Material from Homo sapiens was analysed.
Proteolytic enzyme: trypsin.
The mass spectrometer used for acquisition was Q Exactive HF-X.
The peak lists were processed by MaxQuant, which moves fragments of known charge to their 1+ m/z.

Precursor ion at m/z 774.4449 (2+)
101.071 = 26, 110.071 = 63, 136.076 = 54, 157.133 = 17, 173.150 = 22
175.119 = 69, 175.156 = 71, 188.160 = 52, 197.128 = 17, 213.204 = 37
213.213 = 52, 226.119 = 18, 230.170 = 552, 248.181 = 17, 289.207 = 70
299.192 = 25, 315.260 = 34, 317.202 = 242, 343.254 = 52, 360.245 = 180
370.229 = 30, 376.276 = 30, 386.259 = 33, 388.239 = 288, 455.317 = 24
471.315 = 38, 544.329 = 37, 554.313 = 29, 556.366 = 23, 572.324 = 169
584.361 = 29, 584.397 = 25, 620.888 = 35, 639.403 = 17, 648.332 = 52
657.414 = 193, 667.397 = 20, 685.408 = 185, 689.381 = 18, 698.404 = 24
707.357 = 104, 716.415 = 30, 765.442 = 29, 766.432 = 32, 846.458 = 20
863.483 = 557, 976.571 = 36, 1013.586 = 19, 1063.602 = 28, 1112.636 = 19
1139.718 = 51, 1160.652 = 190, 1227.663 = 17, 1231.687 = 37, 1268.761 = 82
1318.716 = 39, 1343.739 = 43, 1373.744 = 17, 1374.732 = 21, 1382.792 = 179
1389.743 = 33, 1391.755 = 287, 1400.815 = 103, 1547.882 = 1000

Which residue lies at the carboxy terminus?
F (phenylalanine).

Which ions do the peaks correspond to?
766.43 y4+
863.48 y5+ +P
976.57 y6+ +I
1063.60 y7+ +S
1160.65 y8+ +P
1231.69 y9+ +A
317.20 b1+ +[TMT6plex]-S
388.24 b2+ +A
572.32 b4+ +PS
685.41 b5+ +I
1139.72 b7+ +PK[TMT6plex]
1268.76 b8+ +E
846.46 y5-NH3+
370.23 b2-H2O+
554.31 b4-H2O+
667.40 b5-H2O+
289.21 a1+
360.25 a2+
544.33 a4+
657.41 a5+
765.44 precursor-H2O++
1547.88 precursor+
455.32 int(PK[TMT6plex])
584.36 int(PK[TMT6plex]E)
698.40 int(PK[TMT6plex]EN)
230.17 tag ion

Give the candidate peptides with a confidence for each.
* [TMT6plex]-SAPSIPK[TMT6plex]ENF, 0.99

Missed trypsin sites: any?
Yes, 1: after K7.

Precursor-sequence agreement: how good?
By calculation the m/z is 774.4453, which means an error of -0.5 ppm.

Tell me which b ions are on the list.
b1, b2, b4, b5, b7 and b8.